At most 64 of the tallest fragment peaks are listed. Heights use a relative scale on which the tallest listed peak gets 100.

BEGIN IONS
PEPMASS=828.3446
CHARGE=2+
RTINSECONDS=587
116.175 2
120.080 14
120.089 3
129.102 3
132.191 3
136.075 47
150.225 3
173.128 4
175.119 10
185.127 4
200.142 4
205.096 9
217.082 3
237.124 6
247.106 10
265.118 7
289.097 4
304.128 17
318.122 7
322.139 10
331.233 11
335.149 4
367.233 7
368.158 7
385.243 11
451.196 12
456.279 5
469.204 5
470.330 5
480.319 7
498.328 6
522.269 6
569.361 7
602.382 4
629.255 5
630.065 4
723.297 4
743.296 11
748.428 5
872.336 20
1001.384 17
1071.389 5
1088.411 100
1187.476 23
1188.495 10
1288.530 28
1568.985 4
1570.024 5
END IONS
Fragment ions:
- F immonium, 120.080
- Y immonium, 136.075
- y1, 175.119
- b2, 205.096
- internal SE, 217.082
- internal YT-CO, 237.124
- internal YT-H2O, 247.106
- internal YT, 265.118
- internal GYT-H2O, 304.128
- y2-NH3, 318.122
- internal GYT, 322.139
- y2, 335.149
- b3, 368.158
- b4-H2O, 451.196
- b4, 469.204
- y4, 629.255
- y5, 743.296
- y6, 872.336
- y7, 1001.384
- y8-NH3, 1071.389
- y8, 1088.411
- y9, 1187.476
- y10, 1288.530
Best hit: FGYTVSEENYMC[Carbamidomethyl]R
P(correct): 0.99
Mods: carbamidomethylation on C12
Error: -0.6 ppm
Measured neutral mass: 1654.675 Da
Order not shown by the fragments: F1-G2, Y10-M11

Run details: For digestion, trypsin was used. The instrument in this experiment was Orbitrap Fusion Lumos.